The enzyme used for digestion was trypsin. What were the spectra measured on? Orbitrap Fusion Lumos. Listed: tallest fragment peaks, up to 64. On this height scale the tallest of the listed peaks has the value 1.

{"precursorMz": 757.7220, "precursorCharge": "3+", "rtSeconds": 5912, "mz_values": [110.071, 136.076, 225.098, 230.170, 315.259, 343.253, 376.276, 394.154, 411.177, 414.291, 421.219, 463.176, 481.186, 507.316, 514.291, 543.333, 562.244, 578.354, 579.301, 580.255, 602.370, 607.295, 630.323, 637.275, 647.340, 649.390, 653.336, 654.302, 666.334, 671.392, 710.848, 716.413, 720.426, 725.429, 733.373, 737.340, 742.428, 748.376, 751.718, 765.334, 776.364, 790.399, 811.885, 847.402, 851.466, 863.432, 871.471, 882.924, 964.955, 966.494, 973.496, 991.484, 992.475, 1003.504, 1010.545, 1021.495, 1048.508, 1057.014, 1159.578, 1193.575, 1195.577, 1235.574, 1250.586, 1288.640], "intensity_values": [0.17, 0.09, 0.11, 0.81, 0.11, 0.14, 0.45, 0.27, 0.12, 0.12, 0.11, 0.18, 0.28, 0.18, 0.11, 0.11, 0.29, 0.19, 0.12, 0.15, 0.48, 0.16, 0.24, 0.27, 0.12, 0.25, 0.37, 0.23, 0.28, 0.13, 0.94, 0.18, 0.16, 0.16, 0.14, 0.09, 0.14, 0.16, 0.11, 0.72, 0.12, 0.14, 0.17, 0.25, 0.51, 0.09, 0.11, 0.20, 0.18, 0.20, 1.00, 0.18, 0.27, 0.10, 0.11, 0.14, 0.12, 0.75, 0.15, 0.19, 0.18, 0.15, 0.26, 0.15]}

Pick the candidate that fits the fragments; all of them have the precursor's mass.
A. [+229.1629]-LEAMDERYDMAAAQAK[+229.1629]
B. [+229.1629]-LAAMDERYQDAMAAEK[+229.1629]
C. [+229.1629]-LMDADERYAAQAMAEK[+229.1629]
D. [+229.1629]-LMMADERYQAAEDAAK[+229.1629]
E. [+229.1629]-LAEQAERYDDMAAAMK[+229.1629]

Option: E; peptide: [+229.1629]-LAEQAERYDDMAAAMK[+229.1629]. Ion matches (b and y): 4 for A, 4 for B, 3 for C, 3 for D and 21 for E.

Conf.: firm
Fragment matches:
ion	m/z
b10²⁺	710.848
intact tag	230.170
y6	851.466
y1	376.276
b9²⁺	653.336
b13²⁺	847.402
y4	649.390
y7	966.494
b14²⁺	882.924
y3	578.354
y15²⁺	964.955
y2	507.316
b12²⁺	811.885
y5	720.426
b9-NH3	1288.640
b5	742.428
b1	343.253
b4	671.392
b11²⁺	776.364
b2	414.291
b3	543.333
precursor-H2O³⁺	751.718
b7²⁺	514.291
a1	315.259
b6	871.471
b7-NH3	1010.545
Imm-Y	136.076